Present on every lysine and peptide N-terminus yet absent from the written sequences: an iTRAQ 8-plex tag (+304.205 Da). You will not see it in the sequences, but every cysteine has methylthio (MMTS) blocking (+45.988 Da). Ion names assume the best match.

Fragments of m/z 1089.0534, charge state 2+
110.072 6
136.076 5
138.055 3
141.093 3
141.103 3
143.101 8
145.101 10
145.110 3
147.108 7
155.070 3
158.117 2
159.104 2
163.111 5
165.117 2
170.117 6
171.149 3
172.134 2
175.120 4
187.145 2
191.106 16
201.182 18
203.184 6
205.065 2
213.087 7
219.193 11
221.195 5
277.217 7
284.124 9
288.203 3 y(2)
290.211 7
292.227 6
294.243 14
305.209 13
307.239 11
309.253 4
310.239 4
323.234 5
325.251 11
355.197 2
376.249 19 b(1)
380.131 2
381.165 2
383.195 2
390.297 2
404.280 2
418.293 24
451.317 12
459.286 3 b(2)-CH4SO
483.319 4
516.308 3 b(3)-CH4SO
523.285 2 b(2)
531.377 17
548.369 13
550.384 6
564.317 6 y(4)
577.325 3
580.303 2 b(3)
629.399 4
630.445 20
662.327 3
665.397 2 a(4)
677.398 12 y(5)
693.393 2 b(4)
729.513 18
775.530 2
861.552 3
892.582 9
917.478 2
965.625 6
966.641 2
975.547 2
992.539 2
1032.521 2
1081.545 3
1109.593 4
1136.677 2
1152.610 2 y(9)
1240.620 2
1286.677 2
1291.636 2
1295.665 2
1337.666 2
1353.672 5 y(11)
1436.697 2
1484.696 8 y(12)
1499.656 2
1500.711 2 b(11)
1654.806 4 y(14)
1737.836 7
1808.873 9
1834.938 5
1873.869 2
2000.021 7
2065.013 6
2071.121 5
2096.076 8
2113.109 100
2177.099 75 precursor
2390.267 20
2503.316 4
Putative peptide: AM(ox)GIMNSFVNDIFERI
Confidence: 0.80

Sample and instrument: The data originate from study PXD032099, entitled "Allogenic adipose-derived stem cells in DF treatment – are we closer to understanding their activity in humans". Species of origin: Homo sapiens. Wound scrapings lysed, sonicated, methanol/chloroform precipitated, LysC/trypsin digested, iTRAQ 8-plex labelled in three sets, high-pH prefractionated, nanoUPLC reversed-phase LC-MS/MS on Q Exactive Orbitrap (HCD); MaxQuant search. Experimental condition: material: wound scraping; clinical group: neuropathic diabetic foot ulcer. Protein digestion was performed with trypsin. Instrument used: Q Exactive. Multiply charged fragments may be listed at their singly charged m/z, since the data were charge-deconvoluted.